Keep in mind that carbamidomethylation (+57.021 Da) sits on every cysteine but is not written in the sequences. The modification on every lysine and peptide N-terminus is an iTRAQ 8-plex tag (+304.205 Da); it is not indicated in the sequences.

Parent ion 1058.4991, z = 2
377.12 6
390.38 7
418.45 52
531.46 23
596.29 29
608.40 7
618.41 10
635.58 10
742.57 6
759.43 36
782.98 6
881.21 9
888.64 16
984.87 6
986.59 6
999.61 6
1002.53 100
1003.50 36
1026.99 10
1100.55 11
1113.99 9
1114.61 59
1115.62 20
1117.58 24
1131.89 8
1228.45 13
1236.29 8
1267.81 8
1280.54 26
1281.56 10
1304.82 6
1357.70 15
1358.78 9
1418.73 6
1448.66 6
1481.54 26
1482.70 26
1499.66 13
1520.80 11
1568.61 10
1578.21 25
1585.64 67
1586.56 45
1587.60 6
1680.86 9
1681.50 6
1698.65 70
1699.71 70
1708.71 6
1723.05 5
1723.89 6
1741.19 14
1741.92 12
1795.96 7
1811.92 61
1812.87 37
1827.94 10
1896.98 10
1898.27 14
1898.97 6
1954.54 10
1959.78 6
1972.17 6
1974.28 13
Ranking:
1) LISW(+31.99)YDNEYGYSNR - high, 90%
PTMs: dioxidation on W4
Molecular formula: C88[13C]7H134N23[15N]O31
Error: -0.7 ppm
Intensity explained: 71%
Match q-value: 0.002
Neutral mass: 2114.984 Da
Stretches of unproven order: G10-S12, N13-R14
Peak annotations: 596.29: y5+ | 759.43: y6+ | 888.64: y7+ | 1002.53: y8+ | 1117.58: y9+ | 1280.54: y10+ | 1585.64: y12+ | 1698.65: y13+ | 418.45: b1+ | 531.46: b2+ | 618.41: b3+ | 999.61: b5+ | 1114.61: b6+ | 1228.45: b7+ | 1357.70: b8+ | 1520.80: b9+ | 1827.94: b12+ | 742.57: y6-NH3+ | 1100.55: y9-NH3+ | 1481.54: y11-NH3+ | 1568.61: y12-NH3+ | 1680.86: y13-H2O+ | 1723.05: b11-H2O+ | 1723.89: b11-NH3+ | 390.38: a1+ | 1003.50: y8+ iso1 | 1115.62: b6+ iso1 | 1281.56: y10+ iso1 | 1358.78: b8+ iso1 | 1482.70: y11-NH3+ iso1 | 1586.56: y12+ iso1 | 1699.71: y13+ iso1

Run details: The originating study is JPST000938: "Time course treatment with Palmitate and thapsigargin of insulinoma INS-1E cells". Organism: Rattus rattus. Sample details: material: INS-1E insulinoma cells; strain: INS-1E. Digest: trypsin. The measurements used LTQ Orbitrap Velos as the mass spectrometer and CID for fragmentation. Low-resolution MS/MS; allow 0.5 m/z on fragment masses.